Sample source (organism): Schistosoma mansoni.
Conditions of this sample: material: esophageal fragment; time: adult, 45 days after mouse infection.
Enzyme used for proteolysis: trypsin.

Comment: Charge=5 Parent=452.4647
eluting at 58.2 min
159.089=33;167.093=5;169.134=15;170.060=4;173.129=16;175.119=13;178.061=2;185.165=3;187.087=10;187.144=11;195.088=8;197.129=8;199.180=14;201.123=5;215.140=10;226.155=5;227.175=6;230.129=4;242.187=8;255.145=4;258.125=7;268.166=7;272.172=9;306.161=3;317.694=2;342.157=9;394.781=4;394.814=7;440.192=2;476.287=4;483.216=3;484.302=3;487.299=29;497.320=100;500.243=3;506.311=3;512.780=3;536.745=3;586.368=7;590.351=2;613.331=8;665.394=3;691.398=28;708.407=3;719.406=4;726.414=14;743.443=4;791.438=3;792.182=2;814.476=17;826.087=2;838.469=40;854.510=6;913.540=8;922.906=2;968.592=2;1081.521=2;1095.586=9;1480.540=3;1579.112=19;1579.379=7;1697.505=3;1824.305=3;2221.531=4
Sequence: LKAGQDLKLPVAWFGHPKPR
Confidence: 99%
Modifications: none; Molecular formula: C107H168N30O24; Theoretical neutral mass: 2257.2848 Da; Error: +1.0 ppm; Cleavages seen: 13 of 19; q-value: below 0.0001; Residues the ladder does not order: L1-K2, A3-D6, P10-V11, P17-K18
Fragment ions: y1 (175.12), y2 (272.17), y4 (497.32), y5++ (317.69), y6 (691.40), y7 (838.47), y8++ (512.78), y9 (1095.59), b2 (242.19), b6 (613.33), b7 (726.41), b8 (854.51), b9++ (484.30), y2-NH3 (255.15), b7-H2O (708.41), int(GH-CO) (167.09), int(PV-CO) (169.13), int(GH) (195.09), int(PV) (197.13), int(PK) (226.16), int(AW-CO) (230.13), int(AW) (258.13), int(PVA) (268.17), int(FGH) (342.16), imm(W) (159.09)